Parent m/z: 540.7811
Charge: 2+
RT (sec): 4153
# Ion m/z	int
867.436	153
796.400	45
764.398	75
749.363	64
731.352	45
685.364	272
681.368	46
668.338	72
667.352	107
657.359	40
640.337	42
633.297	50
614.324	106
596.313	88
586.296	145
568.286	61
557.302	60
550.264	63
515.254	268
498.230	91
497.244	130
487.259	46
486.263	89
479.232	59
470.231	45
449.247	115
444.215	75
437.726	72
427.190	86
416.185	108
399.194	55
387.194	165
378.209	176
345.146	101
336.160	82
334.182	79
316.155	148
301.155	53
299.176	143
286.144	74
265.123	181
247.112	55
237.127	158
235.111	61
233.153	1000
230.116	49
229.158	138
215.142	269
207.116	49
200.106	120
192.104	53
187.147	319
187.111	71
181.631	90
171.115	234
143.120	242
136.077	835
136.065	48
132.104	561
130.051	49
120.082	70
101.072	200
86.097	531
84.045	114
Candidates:
- VAQTDVAYTL (99%)
Modified residues: none
Elemental formula: C48H77N11O17
Calculated mass: 1079.5499 Da
Precursor error: -2.1 ppm
Matched intensity: 78%
Backbone bonds with an ion: 7 of 9
Neutral mass: 1079.548 Da
Order not fixed by the main ion series: V1-A2, T4-D5
Identified fragments: 132.104 = y1 +L; 233.153 = y2 +T; 171.115 = b2 +VA; 299.176 = b3 +Q; 515.254 = b5 +TD; 614.324 = b6 +V; 685.364 = b7 +A; 215.142 = y2-H2O; 378.209 = y3-H2O; 449.247 = y4-H2O; 764.398 = y7-H2O; 497.244 = b5-H2O; 498.230 = b5-NH3; 596.313 = b6-H2O; 667.352 = b7-H2O; 668.338 = b7-NH3; 143.120 = a2; 487.259 = a5; 200.106 = int. AQ; 207.116 = int. AY-CO; 230.116 = int. QT; 235.111 = int. AY; 237.127 = int. YT-CO; 247.112 = int. YT-H2O; 265.123 = int. YT; 286.144 = int. DVA; 301.155 = int. AQT; 316.155 = int. TDV; 334.182 = int. VAY; 336.160 = int. AYT; 345.146 = int. QTD; 387.194 = int. TDVA; 416.185 = int. AQTD; 444.215 = int. QTDV; 84.045 = imm(Q-NH3); 86.097 = imm(L/I); 101.072 = imm(Q); 136.077 = imm(Y)

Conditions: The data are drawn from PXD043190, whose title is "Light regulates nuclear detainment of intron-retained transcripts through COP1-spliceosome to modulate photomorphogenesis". The analysed material came from Arabidopsis thaliana. Experimental condition: genotype: DCS2 overexpression (YFP tag); treatment: immunoprecipitation bait DCS2 (YFP tag). Cleaved with trypsin. The mass spectrometer used was Orbitrap Fusion, with HCD as the fragmentation method.